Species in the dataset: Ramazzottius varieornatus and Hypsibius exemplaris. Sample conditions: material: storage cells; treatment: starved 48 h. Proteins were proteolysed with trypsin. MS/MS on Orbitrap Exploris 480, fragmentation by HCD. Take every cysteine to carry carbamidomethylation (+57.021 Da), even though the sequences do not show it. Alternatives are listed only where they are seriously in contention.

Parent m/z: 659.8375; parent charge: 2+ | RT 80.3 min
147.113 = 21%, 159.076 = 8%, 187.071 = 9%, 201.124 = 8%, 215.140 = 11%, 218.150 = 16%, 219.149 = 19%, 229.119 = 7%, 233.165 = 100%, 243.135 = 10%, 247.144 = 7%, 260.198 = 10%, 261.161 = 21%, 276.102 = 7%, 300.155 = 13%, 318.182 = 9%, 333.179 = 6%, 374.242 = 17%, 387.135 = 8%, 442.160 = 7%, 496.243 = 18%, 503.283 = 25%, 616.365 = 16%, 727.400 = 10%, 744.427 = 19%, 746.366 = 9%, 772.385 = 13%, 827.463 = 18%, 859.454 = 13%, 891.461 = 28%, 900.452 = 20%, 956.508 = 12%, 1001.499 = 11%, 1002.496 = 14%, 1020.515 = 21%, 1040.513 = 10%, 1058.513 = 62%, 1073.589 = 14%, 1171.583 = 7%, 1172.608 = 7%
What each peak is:
- y1 +K, 147.113
- y2 +A, 218.150
- y3 +D, 333.179
- y4 +Y, 496.243
- y6 +LY, 772.385
- y8 +GA, 900.452
- y9 +T, 1001.499
- y10 +G, 1058.513
- y11 +L, 1171.583
- b2 +FL, 261.161
- b3 +G, 318.182
- y2-NH3, 201.124
- y10-H2O, 1040.513
- a2, 233.165
- GT internal, 159.076
- DA internal, 187.071
- YYD internal, 442.160
Likeliest peptide: FLGTGALYYDAK 0.99
PTMs: none | Elemental formula: C63H91N13O18 | Calculated mass: 1317.6605 Da | Bond coverage: 9 of 11 | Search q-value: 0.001 | Protein's organism: Ramazzottius varieornatus | Observed mass: 1317.660 Da | Stretches of unproven order: G5-A6, L7-Y8